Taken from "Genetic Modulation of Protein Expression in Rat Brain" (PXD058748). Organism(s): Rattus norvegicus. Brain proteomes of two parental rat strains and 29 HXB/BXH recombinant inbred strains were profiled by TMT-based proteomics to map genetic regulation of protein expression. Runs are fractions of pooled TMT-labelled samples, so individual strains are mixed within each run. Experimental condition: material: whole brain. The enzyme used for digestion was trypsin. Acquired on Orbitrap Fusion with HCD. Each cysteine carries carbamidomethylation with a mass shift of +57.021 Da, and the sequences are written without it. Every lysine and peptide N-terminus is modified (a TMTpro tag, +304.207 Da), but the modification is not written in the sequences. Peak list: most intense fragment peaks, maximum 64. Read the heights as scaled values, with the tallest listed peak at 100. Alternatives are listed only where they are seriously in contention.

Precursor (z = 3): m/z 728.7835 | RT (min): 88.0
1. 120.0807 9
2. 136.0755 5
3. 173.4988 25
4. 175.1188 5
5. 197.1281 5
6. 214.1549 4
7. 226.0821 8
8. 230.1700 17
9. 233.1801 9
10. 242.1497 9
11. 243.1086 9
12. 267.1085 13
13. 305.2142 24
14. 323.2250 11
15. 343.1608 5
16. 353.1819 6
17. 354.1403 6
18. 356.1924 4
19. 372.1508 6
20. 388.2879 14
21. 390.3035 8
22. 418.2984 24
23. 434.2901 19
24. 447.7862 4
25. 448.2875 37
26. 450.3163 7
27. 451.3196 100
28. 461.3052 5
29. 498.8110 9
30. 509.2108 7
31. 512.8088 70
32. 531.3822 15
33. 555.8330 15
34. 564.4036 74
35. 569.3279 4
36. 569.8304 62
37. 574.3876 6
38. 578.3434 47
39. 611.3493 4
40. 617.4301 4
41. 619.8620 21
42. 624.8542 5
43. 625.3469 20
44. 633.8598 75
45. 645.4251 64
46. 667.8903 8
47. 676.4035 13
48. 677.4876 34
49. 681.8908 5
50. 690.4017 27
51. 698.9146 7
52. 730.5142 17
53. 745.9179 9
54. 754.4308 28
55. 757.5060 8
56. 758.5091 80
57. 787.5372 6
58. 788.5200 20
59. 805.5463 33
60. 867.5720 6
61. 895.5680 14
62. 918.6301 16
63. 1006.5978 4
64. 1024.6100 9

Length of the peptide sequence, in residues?
A total of 13 residues.

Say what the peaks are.
214.1549 int(QI-CO) | 242.1497 int(QI) | 243.1086 int(NQ) | 267.1085 int(HE) | 305.2142 tag ion | 354.1403 int(ENQ-H2O) | 356.1924 int(NQI) | 372.1508 int(ENQ) | 390.3035 a(1) | 418.2984 b(1) | 434.2901 y(1)-NH3 | 448.2875 b(5)++ | 451.3196 y(1) | 509.2108 int(HENQ) | 512.8088 b(6)++ | 531.3822 b(2) | 564.4036 y(2) | 569.8304 b(7)++ | 617.4301 a(3) | 624.8542 b(8)-H2O++ | 625.3469 b(8)-NH3++ | 633.8598 b(8)++ | 645.4251 b(3) | 677.4876 y(3) | 681.8908 b(9)-NH3++ | 690.4017 b(9)++ | 730.5142 a(4) | 745.9179 b(10)-NH3++ | 754.4308 b(10)++ | 758.5091 b(4) | 787.5372 y(4)-H2O | 788.5200 y(4)-NH3 | 805.5463 y(4) | 867.5720 a(5) | 895.5680 b(5) | 918.6301 y(5) | 1006.5978 b(6)-H2O | 1024.6100 b(6)

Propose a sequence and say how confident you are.
LLNLHENQIQIIK
Confidence: 99%

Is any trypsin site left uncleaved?
No, none.

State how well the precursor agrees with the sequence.
Calc. m/z 728.7835, error 0.0 ppm.

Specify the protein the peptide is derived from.
Leucine rich repeat containing 4C (Predicted), isoform CRA_a (Lrrc4c, A6HNL6), residues 80 to 92.

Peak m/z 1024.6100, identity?
That's b(6) at m/z 1024.6100, in other words the first 6 residues (LLNLHE), charge 1+.